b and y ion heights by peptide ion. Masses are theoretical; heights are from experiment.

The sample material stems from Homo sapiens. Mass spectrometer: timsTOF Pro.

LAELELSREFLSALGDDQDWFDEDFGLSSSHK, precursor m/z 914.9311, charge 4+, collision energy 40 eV
ion at 314.171, 0.56 "b3" / ion at 427.255, 0.74 "b4" / ion at 545.268, 0.38 "y5" /
ion at 556.298, 0.38 "b5" / ion at 684.807, 0.94 "y12 2+" / ion at 715.373, 0.85 "y7" /
ion at 815.446, 0.66 "b15 2+" / ion at 835.360, 0.43 "y14 2+" / ion at 862.442, 0.59 "y8" /
ion at 994.502, 0.76 "b18 2+" / ion at 1042.927, 1.00 "y18 2+" / ion at 1099.469, 0.43 "y19 2+" /
ion at 1106.511, 0.53 "y10" / ion at 1134.988, 0.43 "y20 2+" / ion at 1178.504, 0.73 "y21 2+" /
ion at 1188.626, 0.34 "b10" / ion at 1301.710, 0.29 "b11" / ion at 1459.779, 0.26 "b13"

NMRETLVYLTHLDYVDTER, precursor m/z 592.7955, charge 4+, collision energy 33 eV
ion at 405.209, 0.50 "y3" / ion at 520.236, 0.75 "y4" / ion at 619.305, 0.68 "y5" /
ion at 624.796, 1.00 "y10 2+" / ion at 632.282, 0.51 "b5" / ion at 681.338, 0.81 "y11 2+" /
ion at 745.366, 0.58 "b6" / ion at 762.870, 0.57 "y12 2+" / ion at 782.368, 0.83 "y6" /
ion at 812.404, 0.65 "y13 2+" / ion at 844.435, 0.51 "b7" / ion at 868.946, 0.58 "y14 2+" /
ion at 897.395, 0.79 "y7" / ion at 1010.479, 0.73 "y8" / ion at 1147.538, 0.53 "y9"

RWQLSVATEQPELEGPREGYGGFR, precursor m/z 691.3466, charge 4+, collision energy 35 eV
ion at 421.238, 0.43 "b7 2+" / ion at 471.246, 0.42 "b3" / ion at 471.761, 0.67 "b8 2+" /
ion at 536.283, 0.48 "b9 2+" / ion at 548.270, 0.05 "y10 2+" / ion at 584.330, 0.35 "b4" /
ion at 656.315, 0.09 "y6" / ion at 669.333, 0.41 "y12 2+" / ion at 671.362, 0.10 "b5" /
ion at 733.855, 0.33 "y13 2+" / ion at 770.431, 0.57 "b6" / ion at 782.381, 1.00 "y14 2+" /
ion at 841.468, 0.24 "b7" / ion at 846.410, 0.52 "y15 2+" / ion at 910.932, 0.38 "y16 2+" /
ion at 911.460, 0.56 "b16 2+" / ion at 942.516, 0.06 "b8" / ion at 961.456, 0.42 "y17 2+" /
ion at 996.974, 0.69 "y18 2+" / ion at 1038.512, 0.38 "y9" / ion at 1071.558, 0.26 "b9" /
ion at 1199.617, 0.26 "b10"

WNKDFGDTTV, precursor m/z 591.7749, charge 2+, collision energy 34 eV
ion at 301.130, 1.00 "b2" / ion at 429.224, 0.50 "b3" / ion at 544.251, 0.81 "b4" /
ion at 691.320, 0.33 "b5" / ion at 748.341, 0.45 "b6" / ion at 754.325, 0.79 "y7" /
ion at 863.368, 0.33 "b7" / ion at 882.420, 0.38 "y8" / ion at 964.416, 0.52 "b8" /
ion at 996.463, 0.52 "y9" / ion at 1065.464, 0.11 "b9"